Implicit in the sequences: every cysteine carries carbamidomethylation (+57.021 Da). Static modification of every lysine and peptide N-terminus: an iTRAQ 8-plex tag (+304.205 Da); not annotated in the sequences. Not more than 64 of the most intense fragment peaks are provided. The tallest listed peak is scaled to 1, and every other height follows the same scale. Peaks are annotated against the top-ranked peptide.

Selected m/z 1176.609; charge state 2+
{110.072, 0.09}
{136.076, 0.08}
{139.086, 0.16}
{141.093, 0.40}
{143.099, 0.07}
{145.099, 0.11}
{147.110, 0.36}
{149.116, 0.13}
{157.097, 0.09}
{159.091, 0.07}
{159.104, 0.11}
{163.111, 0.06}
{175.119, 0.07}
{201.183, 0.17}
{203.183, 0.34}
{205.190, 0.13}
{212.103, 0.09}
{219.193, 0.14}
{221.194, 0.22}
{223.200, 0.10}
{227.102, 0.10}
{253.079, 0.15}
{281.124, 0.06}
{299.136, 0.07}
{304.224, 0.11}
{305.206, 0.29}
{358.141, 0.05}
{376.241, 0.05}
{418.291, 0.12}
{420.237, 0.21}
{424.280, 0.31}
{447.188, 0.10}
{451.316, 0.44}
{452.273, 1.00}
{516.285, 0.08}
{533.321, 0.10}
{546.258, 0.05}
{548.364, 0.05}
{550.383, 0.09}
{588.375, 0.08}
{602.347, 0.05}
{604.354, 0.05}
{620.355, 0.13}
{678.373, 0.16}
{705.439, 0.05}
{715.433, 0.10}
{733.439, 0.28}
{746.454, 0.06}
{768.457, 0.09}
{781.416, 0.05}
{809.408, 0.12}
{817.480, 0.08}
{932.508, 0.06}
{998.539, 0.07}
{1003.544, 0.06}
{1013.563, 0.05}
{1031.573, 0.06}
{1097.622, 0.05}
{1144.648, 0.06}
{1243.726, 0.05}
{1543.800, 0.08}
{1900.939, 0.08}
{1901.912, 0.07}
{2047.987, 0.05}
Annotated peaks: 451.316: y1 +K; 550.383: y2 +V; 768.457: y4 +SM; 998.539: y6 +TE; 1097.622: y7 +V; 1543.800: y11; 1900.939: y14 +PEM; 452.273: b1 +F; 678.373: b3 +PE; 809.408: b4 +M; 1901.912: b14; 424.280: a1; 781.416: a4; 358.141: int(PEM); 447.188: int(PSFD); 546.258: int(PSFDV)
Top hit: FPEMPSFDVTESMVK, 0.99
Bonds covered: 8 of 14 | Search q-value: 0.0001 | From protein: Angiotensin-converting enzyme (C7M84_002895, A0A3R7PPB7) | Taxon: Penaeus vannamei | Peptide ends: one end was not made by the enzyme

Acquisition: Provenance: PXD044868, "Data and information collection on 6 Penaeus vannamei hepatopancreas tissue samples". This one is from Penaeus vannamei. The peptides result from digestion with trypsin. Tandem mass spectra were obtained on Q Exactive HF.